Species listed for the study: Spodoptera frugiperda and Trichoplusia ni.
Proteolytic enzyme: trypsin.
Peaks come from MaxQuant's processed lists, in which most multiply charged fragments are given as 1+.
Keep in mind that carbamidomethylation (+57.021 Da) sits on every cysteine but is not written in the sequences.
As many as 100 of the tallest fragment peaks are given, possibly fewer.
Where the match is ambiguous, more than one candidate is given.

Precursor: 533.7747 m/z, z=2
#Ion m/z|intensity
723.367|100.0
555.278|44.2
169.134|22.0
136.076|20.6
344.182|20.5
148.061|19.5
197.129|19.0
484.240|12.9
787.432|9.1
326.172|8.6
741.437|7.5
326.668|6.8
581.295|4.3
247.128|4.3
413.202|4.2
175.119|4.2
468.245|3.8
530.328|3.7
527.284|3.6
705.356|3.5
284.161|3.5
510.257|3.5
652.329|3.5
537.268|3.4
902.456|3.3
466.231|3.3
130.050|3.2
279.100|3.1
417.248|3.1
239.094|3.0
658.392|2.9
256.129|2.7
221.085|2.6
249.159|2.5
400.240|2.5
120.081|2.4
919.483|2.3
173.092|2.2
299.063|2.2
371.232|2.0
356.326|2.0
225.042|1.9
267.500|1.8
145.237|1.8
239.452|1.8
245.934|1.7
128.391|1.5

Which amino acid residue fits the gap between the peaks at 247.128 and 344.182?
The gap equals 97.054 and corresponds to proline (P), which has a residue mass of 97.053.

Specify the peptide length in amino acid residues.
11 residues long.

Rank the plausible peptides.
SPVEAAPAPVE
Posterior probability: 98%

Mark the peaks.
b8 723.367; b6 555.278; int PV-CO 169.134; y3 344.182; y1 148.061; int PV 197.129; b5 484.240; y3-H2O 326.172; y2 247.128; b4 413.202; int PVEAA 468.245; a6 527.284; b8-H2O 705.356; b3 284.161; b7 652.329; b6-H2O 537.268; b5-H2O 466.231; y1-H2O 130.050; b10 919.483